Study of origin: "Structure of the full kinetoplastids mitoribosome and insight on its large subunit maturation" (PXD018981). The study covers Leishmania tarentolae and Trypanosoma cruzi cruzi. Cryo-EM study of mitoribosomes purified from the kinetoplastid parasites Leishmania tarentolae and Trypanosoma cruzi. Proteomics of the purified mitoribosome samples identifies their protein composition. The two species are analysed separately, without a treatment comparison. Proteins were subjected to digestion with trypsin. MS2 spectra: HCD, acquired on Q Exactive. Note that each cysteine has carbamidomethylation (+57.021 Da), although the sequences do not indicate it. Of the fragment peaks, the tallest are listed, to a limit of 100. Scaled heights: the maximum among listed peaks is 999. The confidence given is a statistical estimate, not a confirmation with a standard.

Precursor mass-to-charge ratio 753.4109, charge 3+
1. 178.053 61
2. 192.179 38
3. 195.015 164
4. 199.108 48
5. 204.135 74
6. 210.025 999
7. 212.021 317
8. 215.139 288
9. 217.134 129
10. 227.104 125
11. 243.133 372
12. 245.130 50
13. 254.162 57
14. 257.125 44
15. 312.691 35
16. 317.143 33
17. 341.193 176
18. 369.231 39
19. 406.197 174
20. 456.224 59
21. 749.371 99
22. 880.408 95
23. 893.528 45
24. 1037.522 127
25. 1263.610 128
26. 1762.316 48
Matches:
- IEYLPRPPIVSIMGHVDHGK (prob. 90%)
Modified residues: none
Formula: C103H164N28O27S
Calculated monoisotopic mass: 2257.2041 Da
Error: +3.0 ppm
Backbone bonds with an ion: 7 of 19
Protein match: Translation initiation factor IF-2, chloroplastic (LtaPh_2211900, A0A640KHR1)
Protein positions: 244-263
Species: Leishmania tarentolae
Residues whose order the peaks leave open: I1-E2, L4-I12, G14-V16, G19-K20
Annotation:
204.135,y2
341.193,y3
456.224,y4
749.371,y7
880.408,y8
243.133,b2
406.197,b3
215.139,a2